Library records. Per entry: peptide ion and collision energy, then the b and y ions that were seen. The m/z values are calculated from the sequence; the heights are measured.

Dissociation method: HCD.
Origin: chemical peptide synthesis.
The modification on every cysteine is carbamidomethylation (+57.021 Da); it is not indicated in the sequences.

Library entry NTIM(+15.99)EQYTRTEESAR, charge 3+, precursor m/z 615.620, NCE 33
175.119=15 y1+
216.098=29 b2+
329.182=2 b3+
333.188=8 y3+
424.715=2 y7++
462.231=6 y4+
475.239=12 y8++
556.770=24 y9++
591.273=2 y5+
620.799=38 y10++
685.321=74 y11++
692.321=7 y6+
758.838=100 y12++
815.380=42 y13++
865.904=4 y14++

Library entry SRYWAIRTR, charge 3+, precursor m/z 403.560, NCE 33
175.119=33 y1+
244.140=22 b2+
273.180=5 y4++
276.167=25 y2+
297.145=8 b4++
308.698=15 y5++
332.664=2 b5++
389.206=8 b6++
401.738=40 y6++
407.204=18 b3+
432.268=2 y3+
467.256=7 b7++
483.269=100 y7++
593.283=30 b4+
616.389=8 y5+
664.320=42 b5+
777.404=5 b6+
802.468=2 y6+

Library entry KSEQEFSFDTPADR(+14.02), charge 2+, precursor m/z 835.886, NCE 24
189.135=2 y1+
472.251=1 y4+
573.299=5 y5+
602.278=1 b5+
835.394=17 y7+
836.378=100 b7+
922.427=2 y8+
1069.495=2 y9+
1098.474=4 b9+
1482.638=1 b13+

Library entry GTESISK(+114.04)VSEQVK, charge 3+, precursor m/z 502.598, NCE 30
147.113=17 y1+
159.076=25 b2+
246.181=10 y2+
288.119=2 b3+
295.661=3 y5++
374.240=8 y3+
375.151=4 b4+
466.264=13 y7++
488.235=2 b5+
503.282=24 y4+
509.780=36 y8++
566.322=12 y9++
575.267=2 b6+
590.314=100 y5+
609.838=12 y10++
674.359=11 y11++
689.383=60 y6+
817.405=5 b7+
931.521=8 y7+
1018.553=20 y8+
1131.637=1 y9+

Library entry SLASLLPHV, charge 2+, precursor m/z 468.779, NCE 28
201.123=56 b2+
255.145=13 y2+
272.160=12 b3+
352.198=100 y3+
359.193=2 b4+
465.282=12 y4+
578.366=9 y5+
665.398=30 y6+
736.435=67 y7+

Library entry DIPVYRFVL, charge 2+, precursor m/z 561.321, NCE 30
132.102=6 y1+
229.118=7 b2+
326.171=1 b3+
447.266=100 y7++
534.340=3 y4+
697.403=43 y5+
796.472=17 y6+
893.524=46 y7+

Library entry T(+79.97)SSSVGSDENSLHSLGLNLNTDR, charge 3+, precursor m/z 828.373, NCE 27
175.119=6 y1+
269.053=4 b2+
356.085=3 b3+
505.237=2 y4+
618.321=4 y5+
620.326=11 y11++
732.363=9 y6+
777.405=6 y14++
841.926=8 y15++
845.448=4 y7+
899.440=9 y16++
902.469=17 y8+
933.399=6 b18++
942.956=14 y17++
971.467=100 y18++
1015.553=5 y9+
1021.001=25 y19++
1064.517=26 y20++
1102.585=14 y10+
1108.033=7 y21++
1151.549=3 y22++
1239.644=6 y11+